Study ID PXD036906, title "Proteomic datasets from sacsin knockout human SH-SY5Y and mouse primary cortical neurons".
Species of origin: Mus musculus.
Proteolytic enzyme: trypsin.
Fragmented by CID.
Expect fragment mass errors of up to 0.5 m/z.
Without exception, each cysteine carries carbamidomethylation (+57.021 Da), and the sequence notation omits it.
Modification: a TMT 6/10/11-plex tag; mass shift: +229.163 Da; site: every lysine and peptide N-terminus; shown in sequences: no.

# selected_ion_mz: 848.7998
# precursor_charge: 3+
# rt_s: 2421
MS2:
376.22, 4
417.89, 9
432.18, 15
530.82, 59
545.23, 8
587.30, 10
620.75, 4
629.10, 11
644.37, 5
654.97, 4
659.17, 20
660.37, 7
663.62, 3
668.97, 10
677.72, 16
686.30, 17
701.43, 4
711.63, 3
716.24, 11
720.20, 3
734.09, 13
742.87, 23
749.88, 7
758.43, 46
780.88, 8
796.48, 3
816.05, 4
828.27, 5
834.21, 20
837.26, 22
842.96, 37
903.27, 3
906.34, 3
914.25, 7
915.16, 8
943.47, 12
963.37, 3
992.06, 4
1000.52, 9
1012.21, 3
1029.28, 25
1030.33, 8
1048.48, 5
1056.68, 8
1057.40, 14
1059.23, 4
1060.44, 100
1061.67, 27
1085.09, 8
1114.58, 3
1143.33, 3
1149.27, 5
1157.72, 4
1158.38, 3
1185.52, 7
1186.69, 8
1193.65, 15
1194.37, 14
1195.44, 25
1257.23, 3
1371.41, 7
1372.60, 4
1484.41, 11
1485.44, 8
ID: SDLNGPTDNNNIPETKK
Conf.: confident, 99%
Alternatives: none in contention
PTMs: only the fixed ones; Formula: C100[13C]12H185N26[15N]3O37; Theoretical neutral mass: 2543.3800 Da; Mass error: -0.9 ppm; Share of listed intensity explained: 70%; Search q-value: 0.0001; Source protein: Amyloid-beta A4 precursor protein-binding family A member 2 (Apba2, P98084); Taxon: Mus musculus; Order not fixed by the main ion series: P6-T7, T15-K16
Annotated peaks:
376.22: y1
417.89: y3^2
432.18: b2
530.82: y5^2
545.23: b3
587.30: y6^2
629.10: b10^2
644.37: y7^2
659.17: b4
660.37: b4 isotope
686.30: b11^2
701.43: y8^2
716.24: b5
742.87: b12^2
758.43: y9^2
816.05: y10^2
834.21: y3
842.96: precursor-18^3
914.25: b7
915.16: y12^2
943.47: y13^2
963.37: y4
1000.52: y14^2
1029.28: b8
1030.33: b8 isotope
1057.40: y15^2
1060.44: y5
1085.09: b16^2
1114.58: y16^2
1143.33: b9
1257.23: b10
1371.41: b11
1372.60: b11 isotope
1484.41: b12
1485.44: b12 isotope